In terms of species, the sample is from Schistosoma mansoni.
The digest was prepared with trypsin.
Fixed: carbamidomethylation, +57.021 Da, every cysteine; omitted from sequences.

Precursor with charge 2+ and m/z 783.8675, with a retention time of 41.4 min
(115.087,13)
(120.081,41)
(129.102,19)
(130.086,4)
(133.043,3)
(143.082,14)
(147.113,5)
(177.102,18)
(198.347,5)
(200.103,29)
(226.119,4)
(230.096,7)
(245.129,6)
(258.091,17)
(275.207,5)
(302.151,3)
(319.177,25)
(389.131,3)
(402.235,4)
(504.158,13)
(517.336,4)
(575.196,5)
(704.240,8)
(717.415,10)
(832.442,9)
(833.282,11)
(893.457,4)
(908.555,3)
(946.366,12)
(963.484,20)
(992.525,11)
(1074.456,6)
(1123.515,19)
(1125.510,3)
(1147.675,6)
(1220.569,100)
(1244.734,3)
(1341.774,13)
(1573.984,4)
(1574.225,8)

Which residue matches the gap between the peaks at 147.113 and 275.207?
That is a gap of 128.094, so it matches lysine (K) (residue mass 128.095).

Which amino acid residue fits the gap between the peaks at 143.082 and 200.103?
The spacing comes out at 57.021. That corresponds to glycine (G), residue mass 57.021.

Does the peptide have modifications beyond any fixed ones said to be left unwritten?
No, nothing to report.

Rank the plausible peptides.
#1 AAGFPCMDAEELKK - 99%

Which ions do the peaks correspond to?
y10 (1220.569), F immonium (120.081), b3 (200.103), y8 (963.484), y1-H2O (129.102), y9 (1123.515), internal PC (258.091), b2 (143.082), a2 (115.087), internal PCMD (504.158), y6 (717.415), y7 (832.442), internal PCMDAE (704.240), internal PC-CO (230.096), internal FP (245.129), y1 (147.113), internal PCMDA (575.196), y2 (275.207), y1-NH3 (130.086), y4 (517.336), internal PCM (389.131), C(cam) immonium (133.043), internal GFP (302.151)